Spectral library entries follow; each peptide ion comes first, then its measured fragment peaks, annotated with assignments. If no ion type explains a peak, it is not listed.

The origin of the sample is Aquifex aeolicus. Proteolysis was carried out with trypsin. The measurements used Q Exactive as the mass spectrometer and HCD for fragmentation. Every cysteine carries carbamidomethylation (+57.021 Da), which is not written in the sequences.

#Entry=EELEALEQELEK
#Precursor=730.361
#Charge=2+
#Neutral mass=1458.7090
#MZ	Abundance	annotation
201.087	6	internal EA
215.139	17	internal EL-CO
231.097	35	a2
241.082	24	b2-H2O
243.134	40	internal EL
258.109	7	internal EQ
258.144	9	y2-H2O
259.092	59	b2
276.156	10	y2
314.171	24	internal LEA
354.166	39	b3-H2O
372.176	16	b3
389.240	15	y3
483.208	22	b4-H2O
500.238	6	internal LEQE
518.283	15	y4
554.248	13	b5-H2O
572.259	6	b5
629.316	10	y5-NH3
685.346	7	b6
775.383	60	y6
888.467	66	y7
959.504	100	y8
1088.547	57	y9
1201.632	33	y10
//
Match probability: 0.99

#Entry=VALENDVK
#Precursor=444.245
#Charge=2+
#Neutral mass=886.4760
#MZ	Abundance	annotation
171.113	43	b2
246.181	32	y2
329.145	5	internal NDV
359.192	4	y6++
361.207	7	y3
472.203	22	internal LEND
475.251	23	y4
586.284	7	y5-H2O
604.294	49	y5
700.352	5	y6-NH3
717.378	100	y6
771.391	4	y7-NH3
788.415	89	y7
//
Match probability: 0.99

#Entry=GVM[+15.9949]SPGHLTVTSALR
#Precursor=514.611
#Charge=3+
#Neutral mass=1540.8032
#MZ	Abundance	annotation
157.097	65	b2
175.119	74	y1
547.318	41	y5
567.332	24	y11-H2O++
576.330	70	y11++
619.849	40	y12++
628.381	100	y6-H2O
646.391	20	y6
693.362	34	y13++
747.438	78	y7
860.519	70	y8
//
Match probability: 0.90

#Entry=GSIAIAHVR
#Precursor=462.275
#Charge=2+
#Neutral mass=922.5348
#MZ	Abundance	annotation
175.119	23	y1
230.149	7	a3
240.134	34	b3-H2O
258.145	26	b3
274.187	7	y2
298.186	7	y5++
329.182	21	b4
333.706	14	y6++
411.247	19	y3
482.284	67	y4
595.368	65	y5
666.405	100	y6
779.488	7	y7
//
Match probability: 0.99

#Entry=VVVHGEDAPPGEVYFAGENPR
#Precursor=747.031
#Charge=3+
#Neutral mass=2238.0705
#MZ	Abundance	annotation
155.080	3	internal PG
175.119	4	y1
191.118	3	internal FA-CO
199.143	3	b2
219.113	3	internal FA
235.143	6	internal VY-CO
252.134	7	internal PPG
255.145	9	y2-NH3
263.139	4	internal VY
272.171	15	y2
283.143	16	internal YF-CO
284.123	17	internal DAP
311.139	8	internal YF
369.187	4	y3-NH3
381.176	33	internal DAPP
383.192	6	internal PGEV
386.214	14	y3
395.694	3	y7++
404.202	3	b8++
435.271	7	b4
439.156	3	internal HGED
452.728	14	b9++
480.244	12	internal PPGEV
492.292	3	b5
501.257	4	b10++
515.256	10	y4
529.767	7	b11++
572.278	81	y5
585.279	3	b12-H2O++
594.288	28	b12++
621.338	4	b6
643.315	89	y6
708.334	8	y13-NH3++
716.845	17	y13++
725.352	4	b14++
736.360	20	b7
779.404	6	a8
789.388	6	b8-H2O
790.383	90	y7
798.885	3	b15++
807.398	100	b8
904.452	20	b9
953.446	81	y8
1052.512	17	y9
1058.526	9	b11
1181.551	3	y10
1187.567	55	b12
1238.581	8	y11
1286.637	32	b13
1335.635	14	y12
1449.698	7	b14
//
Match probability: 0.99

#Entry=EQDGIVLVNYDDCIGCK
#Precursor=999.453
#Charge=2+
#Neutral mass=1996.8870
#MZ	Abundance	annotation
240.098	36	b2-H2O
286.140	21	internal DGI
355.122	24	b3-H2O
364.165	31	y3
412.148	51	b4-H2O
515.251	16	a5
525.232	37	b5-H2O
543.244	17	b5
624.298	29	b6-H2O
637.277	19	y5
752.310	21	y6
1030.404	25	y8
1144.436	74	y9
1243.508	47	y10
1356.598	100	y11
1455.673	70	y12
//
Match probability: 0.99